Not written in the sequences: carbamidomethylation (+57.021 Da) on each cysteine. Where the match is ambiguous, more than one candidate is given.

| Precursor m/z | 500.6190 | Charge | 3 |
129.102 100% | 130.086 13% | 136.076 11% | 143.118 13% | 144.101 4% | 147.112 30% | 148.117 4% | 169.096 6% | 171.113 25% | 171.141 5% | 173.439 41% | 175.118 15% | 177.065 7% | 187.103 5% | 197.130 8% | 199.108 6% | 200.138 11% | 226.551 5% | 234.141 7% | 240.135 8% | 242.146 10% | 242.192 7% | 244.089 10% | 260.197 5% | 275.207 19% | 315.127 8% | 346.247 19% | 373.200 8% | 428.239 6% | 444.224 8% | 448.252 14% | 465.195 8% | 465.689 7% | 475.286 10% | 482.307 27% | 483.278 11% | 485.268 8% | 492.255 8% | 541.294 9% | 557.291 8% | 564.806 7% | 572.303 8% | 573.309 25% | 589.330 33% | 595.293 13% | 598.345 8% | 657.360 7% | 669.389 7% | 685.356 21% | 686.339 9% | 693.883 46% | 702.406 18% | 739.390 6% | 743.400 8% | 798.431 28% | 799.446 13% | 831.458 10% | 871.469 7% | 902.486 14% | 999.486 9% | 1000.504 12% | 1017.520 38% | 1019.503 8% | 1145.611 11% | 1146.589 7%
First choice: LGALKDAEINEAKK (99%)
Elemental formula: C65H114N18O22
Backbone bonds with an ion: 13 of 13
From protein: Tyrosine--tRNA ligase (tyrS, Q8RH57)
Protein positions: 283-296
Measured neutral mass: 1498.835 Da
Peak labels: 147.112 -> y1, 275.207 -> y2, 346.247 -> y3, 475.286 -> y4, 589.330 -> y5, 702.406 -> y6, 831.458 -> y7, 902.486 -> y8, 1017.520 -> y9, 1145.611 -> y10, 573.309 -> y10^2+, 693.883 -> y13^2+, 171.113 -> b2, 242.146 -> b3, 598.345 -> b6, 669.389 -> b7, 798.431 -> b8, 129.102 -> y1-H2O, 130.086 -> y1-NH3, 572.303 -> y5-NH3, 1000.504 -> y9-NH3, 564.806 -> y10-NH3^2+, 143.118 -> a2, 200.138 -> int. AK, 315.127 -> int. NEA, 148.117 -> y1 13C

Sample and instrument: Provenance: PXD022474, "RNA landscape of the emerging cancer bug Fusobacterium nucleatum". Species sampled: Fusobacterium nucleatum subsp. nucleatum ATCC 23726. The study maps the RNA landscape of Fusobacterium nucleatum and tests the regulatory sRNA FoxI by proteomics. Total protein or outer membrane fractions were analysed from bacteria carrying an empty vector, a FoxI overexpression plasmid, or a plasmid expressing the mutant FoxI-3C, with a gel region of interest analysed. Sample details: strain: ATCC 23726. Protease: trypsin. The measurements used Orbitrap Fusion as the mass spectrometer and HCD for fragmentation.